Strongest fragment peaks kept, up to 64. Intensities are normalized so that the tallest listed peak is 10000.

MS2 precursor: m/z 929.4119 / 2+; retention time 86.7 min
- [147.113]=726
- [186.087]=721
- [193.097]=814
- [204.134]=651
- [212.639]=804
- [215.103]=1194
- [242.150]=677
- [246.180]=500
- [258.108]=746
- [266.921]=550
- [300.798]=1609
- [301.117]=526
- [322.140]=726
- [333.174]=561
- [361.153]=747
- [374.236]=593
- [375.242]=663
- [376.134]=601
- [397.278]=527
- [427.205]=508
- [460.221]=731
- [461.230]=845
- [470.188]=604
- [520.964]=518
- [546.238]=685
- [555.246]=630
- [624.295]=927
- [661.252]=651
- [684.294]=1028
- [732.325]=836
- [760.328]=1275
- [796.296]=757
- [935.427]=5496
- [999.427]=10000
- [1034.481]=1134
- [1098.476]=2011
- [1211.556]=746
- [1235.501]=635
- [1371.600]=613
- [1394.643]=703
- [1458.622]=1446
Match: VDGQSC[+57.0215]LVPMM[+15.9949]YQEGK (prob. 55%) / VDGQSC[+57.0215]LVPM[+15.9949]MYQEGK (prob. 40%)
These differ only in where the modification sits.
Assignments, taking the likeliest candidate: 147.113 is y1 | 186.087 is int GQ | 204.134 is y2 | 215.103 is b2 | 258.108 is int QE | 333.174 is y3 | 361.153 is int SC[+57.0215]L | 376.134 is int PMM[+15.9949] | 460.221 is int SC[+57.0215]LV | 461.230 is y4 | 470.188 is b5-NH3 | 624.295 is y5 | 732.325 is a7 | 760.328 is b7 | 796.296 is int PMM[+15.9949]YQE | 935.427 is y8-CH4SO | 999.427 is y8 | 1098.476 is y9 | 1211.556 is y10 | 1371.600 is y11 | 1394.643 is y12-CH4SO | 1458.622 is y12

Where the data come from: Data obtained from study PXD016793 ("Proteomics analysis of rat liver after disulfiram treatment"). Sample species: Rattus norvegicus. The sample: strain: Sprague-Dawley; material: liver; treatment: disulfiram; dose: 100 mg/kg body weight; medium: standard diet; time: 12 weeks. The proteins were cleaved with trypsin. The mass spectrometer used was Q Exactive, with HCD as the fragmentation method.